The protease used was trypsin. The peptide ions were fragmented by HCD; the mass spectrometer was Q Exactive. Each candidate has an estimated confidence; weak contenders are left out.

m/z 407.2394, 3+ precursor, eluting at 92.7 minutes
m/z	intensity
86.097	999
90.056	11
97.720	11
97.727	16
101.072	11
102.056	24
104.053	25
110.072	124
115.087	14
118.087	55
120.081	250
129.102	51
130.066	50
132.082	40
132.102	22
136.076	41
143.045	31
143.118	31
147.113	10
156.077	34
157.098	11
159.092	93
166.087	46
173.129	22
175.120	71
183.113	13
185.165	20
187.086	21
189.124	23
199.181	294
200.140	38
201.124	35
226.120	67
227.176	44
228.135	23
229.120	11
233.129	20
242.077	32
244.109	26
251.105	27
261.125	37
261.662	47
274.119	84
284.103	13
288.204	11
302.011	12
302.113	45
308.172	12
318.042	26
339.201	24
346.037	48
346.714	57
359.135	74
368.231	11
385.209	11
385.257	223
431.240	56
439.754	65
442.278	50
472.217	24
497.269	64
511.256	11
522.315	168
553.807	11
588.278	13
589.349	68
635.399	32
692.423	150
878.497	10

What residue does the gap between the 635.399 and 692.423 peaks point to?
Spacing 57.024 -> glycine (G), residue mass 57.021.

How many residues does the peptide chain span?
Peptide length = 10 residues.

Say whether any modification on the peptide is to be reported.
Modifications to report: none.

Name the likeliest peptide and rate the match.
  LLDWGIHPIR 99%

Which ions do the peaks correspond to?
175.120 (y1), 288.204 (y2), 385.257 (y3), 522.315 (y4), 261.662 (y4²⁺), 635.399 (y5), 692.423 (y6), 346.714 (y6²⁺), 878.497 (y7), 439.754 (y7²⁺), 497.269 (y8²⁺), 553.807 (y9²⁺), 227.176 (b2), 368.231 (y3-NH3), 431.240 (y7-NH3²⁺), 199.181 (a2), 201.124 (LD-CO internal), 229.120 (LD internal), 244.109 (WG internal), 274.119 (DW-CO internal), 302.113 (DW internal), 308.172 (GIH internal), 359.135 (DWG internal), 472.217 (LDWG internal), 86.097 (immonium L/I), 110.072 (immonium H), 159.092 (immonium W)

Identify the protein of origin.
T-complex protein 1 subunit epsilon (NEMVEDRAFT_v1g233945, A7RGP0), residues 129 to 138 (shared; other genes: 1).

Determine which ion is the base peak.
Ion: immonium L/I. m/z: 86.097. Corresponds to the immonium ion of leucine or isoleucine.